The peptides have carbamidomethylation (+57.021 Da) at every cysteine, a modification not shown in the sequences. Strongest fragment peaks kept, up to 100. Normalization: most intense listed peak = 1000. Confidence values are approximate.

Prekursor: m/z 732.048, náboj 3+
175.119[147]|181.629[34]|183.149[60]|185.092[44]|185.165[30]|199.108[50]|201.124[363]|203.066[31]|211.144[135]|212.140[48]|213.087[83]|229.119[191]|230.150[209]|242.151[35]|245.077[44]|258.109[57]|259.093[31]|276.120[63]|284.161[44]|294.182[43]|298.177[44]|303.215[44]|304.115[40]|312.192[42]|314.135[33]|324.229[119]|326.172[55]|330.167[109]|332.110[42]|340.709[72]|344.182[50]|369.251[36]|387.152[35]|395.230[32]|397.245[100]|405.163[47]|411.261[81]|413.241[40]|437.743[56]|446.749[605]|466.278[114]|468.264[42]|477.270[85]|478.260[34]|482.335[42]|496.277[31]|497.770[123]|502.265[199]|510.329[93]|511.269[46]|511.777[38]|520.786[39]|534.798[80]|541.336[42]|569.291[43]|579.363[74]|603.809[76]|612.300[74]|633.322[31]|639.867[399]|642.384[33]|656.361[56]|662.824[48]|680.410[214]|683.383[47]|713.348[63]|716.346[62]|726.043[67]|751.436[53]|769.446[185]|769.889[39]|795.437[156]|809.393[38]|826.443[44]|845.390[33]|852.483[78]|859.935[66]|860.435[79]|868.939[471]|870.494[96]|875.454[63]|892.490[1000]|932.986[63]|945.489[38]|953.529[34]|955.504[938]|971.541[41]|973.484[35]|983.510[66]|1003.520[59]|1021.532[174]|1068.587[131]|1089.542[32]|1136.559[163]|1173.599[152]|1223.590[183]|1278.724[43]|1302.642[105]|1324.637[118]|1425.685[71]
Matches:
1. DLTKPTITTSDEPDTLYKR, probability 99%
Modifications: none
Molecular formula: C95H156N24O35
Cleavages seen: 16 of 18
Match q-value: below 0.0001
Protein: Small ribosomal subunit protein uS10m (Mrps10, G3HR54)
Location: 57-75
Fragment assignments: 175.119 = y1, 303.215 = y2, 466.278 = y3, 579.363 = y4, 680.410 = y5, 340.709 = y5^2+, 795.437 = y6, 892.490 = y7, 446.749 = y7^2+, 1021.532 = y8, 511.269 = y8^2+, 1136.559 = y9, 1223.590 = y10, 612.300 = y10^2+, 1324.637 = y11, 662.824 = y11^2+, 1425.685 = y12, 713.348 = y12^2+, 769.889 = y13^2+, 868.939 = y15^2+, 932.986 = y16^2+, 983.510 = y17^2+, 229.119 = b2, 330.167 = b3, 656.361 = b6, 769.446 = b7, 870.494 = b8, 971.541 = b9, 1173.599 = b11, 1302.642 = b12, 437.743 = y7-H2O^2+, 1003.520 = y8-H2O, 502.265 = y8-H2O^2+, 859.935 = y15-H2O^2+, 751.436 = b7-H2O, 852.483 = b8-H2O, 953.529 = b9-H2O, 477.270 = b9-H2O^2+, 520.786 = b10-H2O^2+, 201.124 = a2, 726.043 = p-H2O^3+, 185.092 = internal PD-CO, 199.108 = internal PT, 203.066 = internal SD, 212.140 = internal TK-H2O, 213.087 = internal PD, 230.150 = internal TK, 245.077 = internal DE, 294.182 = internal PTI-H2O, 304.115 = internal TSD, 312.192 = internal PTI, 314.135 = internal PDT, 332.110 = internal SDE, 405.163 = internal TTSD, 413.241 = internal PTIT, 860.435 = y15-H2O^2+ M+1

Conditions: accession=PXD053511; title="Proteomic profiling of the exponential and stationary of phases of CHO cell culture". Organism(s): Cricetulus griseus. Recorded for this sample: strain: CHO-K1GS (non-antibody producing); material: cell pellet; medium: CD FortiCHO with 4 mM L-glutamine; treatment: cycloheximide before harvest; dose: 100 µg/ml for 5 min; time: 96 h (exponential phase). Digestion of the proteins employed trypsin. Which instrument and fragmentation? Orbitrap Eclipse and HCD.